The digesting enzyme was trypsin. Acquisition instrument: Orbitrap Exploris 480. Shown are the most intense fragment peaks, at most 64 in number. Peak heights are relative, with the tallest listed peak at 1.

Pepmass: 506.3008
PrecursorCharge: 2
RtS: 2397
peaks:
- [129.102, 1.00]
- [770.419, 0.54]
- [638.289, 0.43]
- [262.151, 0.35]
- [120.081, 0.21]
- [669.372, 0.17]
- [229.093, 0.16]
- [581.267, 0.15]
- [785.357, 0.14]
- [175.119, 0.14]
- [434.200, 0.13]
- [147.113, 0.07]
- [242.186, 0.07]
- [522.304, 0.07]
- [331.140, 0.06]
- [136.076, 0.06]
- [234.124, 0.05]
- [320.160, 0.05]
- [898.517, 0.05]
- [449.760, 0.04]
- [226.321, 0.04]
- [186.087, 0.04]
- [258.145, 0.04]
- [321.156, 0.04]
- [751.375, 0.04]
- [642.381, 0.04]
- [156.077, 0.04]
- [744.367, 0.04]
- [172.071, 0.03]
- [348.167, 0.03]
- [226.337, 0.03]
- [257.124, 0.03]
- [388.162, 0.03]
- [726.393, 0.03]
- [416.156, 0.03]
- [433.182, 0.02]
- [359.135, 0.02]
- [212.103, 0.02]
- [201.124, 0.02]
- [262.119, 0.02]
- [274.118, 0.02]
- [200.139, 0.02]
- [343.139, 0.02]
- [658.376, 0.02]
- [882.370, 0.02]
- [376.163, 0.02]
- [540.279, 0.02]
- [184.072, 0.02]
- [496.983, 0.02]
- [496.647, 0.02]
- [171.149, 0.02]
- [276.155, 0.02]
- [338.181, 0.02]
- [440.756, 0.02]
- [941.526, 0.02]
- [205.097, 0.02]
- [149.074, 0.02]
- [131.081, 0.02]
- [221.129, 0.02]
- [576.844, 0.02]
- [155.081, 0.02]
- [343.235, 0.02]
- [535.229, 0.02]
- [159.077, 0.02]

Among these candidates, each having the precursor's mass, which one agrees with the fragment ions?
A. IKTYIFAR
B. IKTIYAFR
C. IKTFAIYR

IKTFAIYR, choice C.

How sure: secure, 99%
Fragment matches: imm(F) (120.08); imm(Y) (136.08); y1 (175.12); b2 (242.19); TFA internal (320.16); y2-NH3 (321.16); y2 (338.18); b3 (343.24); y7-H2O^2 (440.76); y7^2 (449.76); y4 (522.30); y5 (669.37); y6 (770.42); y7 (898.52)
Probable co-eluting peptide: GGNFGFGDSR, charge 2, m/z 507.23; its peaks: b3 (229.09); y2 (262.15); b4 (376.16); b5 (433.18); y4 (434.20); y5 (581.27); y6 (638.29); y7 (785.36)